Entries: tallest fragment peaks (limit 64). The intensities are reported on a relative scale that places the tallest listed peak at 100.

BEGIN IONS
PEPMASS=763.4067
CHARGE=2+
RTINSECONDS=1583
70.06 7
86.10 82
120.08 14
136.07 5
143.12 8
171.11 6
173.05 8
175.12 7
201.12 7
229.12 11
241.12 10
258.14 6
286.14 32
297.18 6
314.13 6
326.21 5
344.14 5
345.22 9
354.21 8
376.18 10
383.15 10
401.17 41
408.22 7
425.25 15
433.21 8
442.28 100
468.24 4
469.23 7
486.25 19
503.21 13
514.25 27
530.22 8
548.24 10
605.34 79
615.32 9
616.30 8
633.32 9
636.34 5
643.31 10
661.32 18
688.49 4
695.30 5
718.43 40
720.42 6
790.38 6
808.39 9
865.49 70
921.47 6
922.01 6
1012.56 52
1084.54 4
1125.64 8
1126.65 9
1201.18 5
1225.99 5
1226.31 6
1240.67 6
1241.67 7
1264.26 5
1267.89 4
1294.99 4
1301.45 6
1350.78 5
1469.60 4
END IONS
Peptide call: DGLDLFFLYPGLR (99%)
Mods: none; Share of listed intensity explained: 80%; Backbone bonds with an ion: 10 of 12; Order not shown by the fragments: D1-G2, G11-L12
Fragment assignments:
| m/z | ion |
|---|---|
| 70.06 | immonium P |
| 86.10 | immonium L/I |
| 120.08 | immonium F |
| 143.12 | int. GL-CO |
| 171.11 | int. GL |
| 173.05 | b2 |
| 175.12 | y1 |
| 201.12 | int. LD-CO |
| 229.12 | int. LD |
| 258.14 | a3 |
| 286.14 | b3 |
| 345.22 | y3 |
| 376.18 | int. DLF |
| 383.15 | b4-H2O |
| 401.17 | b4 |
| 408.22 | int. LFF |
| 425.25 | y4-NH3 |
| 442.28 | y4 |
| 486.25 | a5 |
| 514.25 | b5 |
| 605.34 | y5 |
| 643.31 | b6-H2O |
| 661.32 | b6 |
| 718.43 | y6 |
| 790.38 | b7-H2O |
| 808.39 | b7 |
| 865.49 | y7 |
| 921.47 | b8 |
| 1012.56 | y8 |
| 1084.54 | b9 |
| 1125.64 | y9 |
| 1126.65 | y9 isotope |
| 1240.67 | y10 |
| 1241.67 | y10 isotope |

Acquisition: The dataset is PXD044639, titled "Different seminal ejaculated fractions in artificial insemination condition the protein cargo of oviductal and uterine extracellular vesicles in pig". The sample comes from Sus scrofa domesticus. enzyme=trypsin. Fragmentation technique: CID.